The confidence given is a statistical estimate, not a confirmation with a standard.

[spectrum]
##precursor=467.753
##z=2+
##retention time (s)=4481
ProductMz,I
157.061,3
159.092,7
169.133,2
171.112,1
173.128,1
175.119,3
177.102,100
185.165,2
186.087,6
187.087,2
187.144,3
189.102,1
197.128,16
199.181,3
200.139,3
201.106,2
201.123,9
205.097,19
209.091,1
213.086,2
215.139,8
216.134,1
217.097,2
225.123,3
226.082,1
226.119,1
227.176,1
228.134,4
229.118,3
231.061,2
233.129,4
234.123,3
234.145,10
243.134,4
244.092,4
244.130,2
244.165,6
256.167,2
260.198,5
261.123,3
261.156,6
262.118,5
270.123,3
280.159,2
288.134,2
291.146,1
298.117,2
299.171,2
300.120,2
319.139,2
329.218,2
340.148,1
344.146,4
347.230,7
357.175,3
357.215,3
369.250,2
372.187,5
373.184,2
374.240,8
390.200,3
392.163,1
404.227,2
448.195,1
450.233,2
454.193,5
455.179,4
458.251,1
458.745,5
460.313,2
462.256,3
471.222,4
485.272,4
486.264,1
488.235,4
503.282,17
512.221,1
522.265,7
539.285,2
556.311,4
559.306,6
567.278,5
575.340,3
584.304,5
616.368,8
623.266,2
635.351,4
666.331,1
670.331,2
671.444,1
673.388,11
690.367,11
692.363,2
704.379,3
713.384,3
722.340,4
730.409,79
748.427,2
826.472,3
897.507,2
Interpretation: GFGGIENLK (99%)
Chemical formula: C42H67N11O13
Matched intensity: 56%
Bond coverage: 6 of 8
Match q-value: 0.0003
Organism: Aquifex aeolicus
Termini: one end was not made by the enzyme
Assigned peaks: a2 (177.10); y7 (730.41); b2 (205.10); y4 (503.28); y6 (673.39); y3 (374.24); int(IE-CO) (215.14); y5 (616.37); y2 (260.20); p-H2O^2 (458.75); b3 (262.12); y4-H2O (485.27); int(NL) (228.13); int(EN) (244.09); int(IE) (243.13); int(IEN) (357.18); y7-NH3 (713.38); y3-NH3 (357.22); int(IE-H2O) (225.12); a3 (234.12); int(NL-CO) (200.14); b4 (319.14); b2-H2O (187.09); int(EN-H2O) (226.08); a4 (291.15); int(GI) (171.11)

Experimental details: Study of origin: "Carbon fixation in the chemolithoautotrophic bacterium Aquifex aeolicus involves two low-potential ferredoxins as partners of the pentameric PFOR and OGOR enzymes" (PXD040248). Origin (species): Aquifex aeolicus. The sample: strain: VF5; material: cells; medium: SME mineral medium with thiosulfate under H2/CO2; time: late exponential phase; extract: total protein extract (5% SDS), S-Trap digestion. The proteins had been digested by trypsin. Tandem mass spectra were obtained on Q Exactive by means of HCD fragmentation.